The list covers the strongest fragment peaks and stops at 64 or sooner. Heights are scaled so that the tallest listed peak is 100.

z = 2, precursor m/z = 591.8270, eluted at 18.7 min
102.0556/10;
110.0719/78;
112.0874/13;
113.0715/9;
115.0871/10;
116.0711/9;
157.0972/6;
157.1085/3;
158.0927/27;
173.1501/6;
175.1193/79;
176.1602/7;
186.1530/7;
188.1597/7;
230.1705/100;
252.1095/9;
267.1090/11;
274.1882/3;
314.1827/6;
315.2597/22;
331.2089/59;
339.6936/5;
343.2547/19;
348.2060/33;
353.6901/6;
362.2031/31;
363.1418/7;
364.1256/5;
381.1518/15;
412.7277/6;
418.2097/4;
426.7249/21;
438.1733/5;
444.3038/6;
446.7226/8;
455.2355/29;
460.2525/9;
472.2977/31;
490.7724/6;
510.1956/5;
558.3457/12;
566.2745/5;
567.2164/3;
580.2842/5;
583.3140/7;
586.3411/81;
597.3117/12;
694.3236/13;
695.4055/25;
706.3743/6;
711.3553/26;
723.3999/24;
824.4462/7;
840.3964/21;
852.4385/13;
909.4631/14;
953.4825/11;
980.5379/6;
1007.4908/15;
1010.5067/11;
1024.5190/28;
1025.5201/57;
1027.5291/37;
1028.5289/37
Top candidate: [TMT6plex]-IENHEGVR
Posterior probability: 99%
Elemental formula: C47[13C]4H84N15[15N]O16; Monoisotopic mass: 1181.6356 Da; Precursor error: +3.3 ppm; Matched intensity: 73%; Cleavages seen: 7 of 7; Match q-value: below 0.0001; Taxon: Mus musculus; Neutral mass: 1181.639 Da
Peak assignments:
102.0556	imm(E)
110.0719	imm(H)
112.0874	imm(R-NH3)
157.0972	internal-GV
157.1085	y_1-H2O
158.0927	y_1-NH3
175.1193	y_1
230.1705	intact tag
252.1095	internal-NH
267.1090	internal-HE
274.1882	y_2
314.1827	y_3-NH3
315.2597	a_1
331.2089	y_3
343.2547	b_1
353.6901	b_4-NH3 2+
362.2031	b_4 2+
363.1418	internal-ENH-H2O
381.1518	internal-ENH
418.2097	b_5-NH3 2+
426.7249	b_5 2+
438.1733	internal-NHEG
444.3038	a_2
446.7226	b_6-NH3 2+
455.2355	b_6 2+
460.2525	y_4
472.2977	b_2
510.1956	internal-ENHE
558.3457	a_3
580.2842	y_5-NH3
583.3140	prec-NH3 2+
586.3411	b_3
597.3117	y_5
694.3236	y_6-NH3
695.4055	a_4
706.3743	b_4-NH3
711.3553	y_6
723.3999	b_4
824.4462	a_5
840.3964	y_7
852.4385	b_5
909.4631	b_6

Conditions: The sample was prepared from Mus musculus. Sample conditions: material: skeletal muscle. Enzyme: trypsin. MS instrument: Q Exactive HF.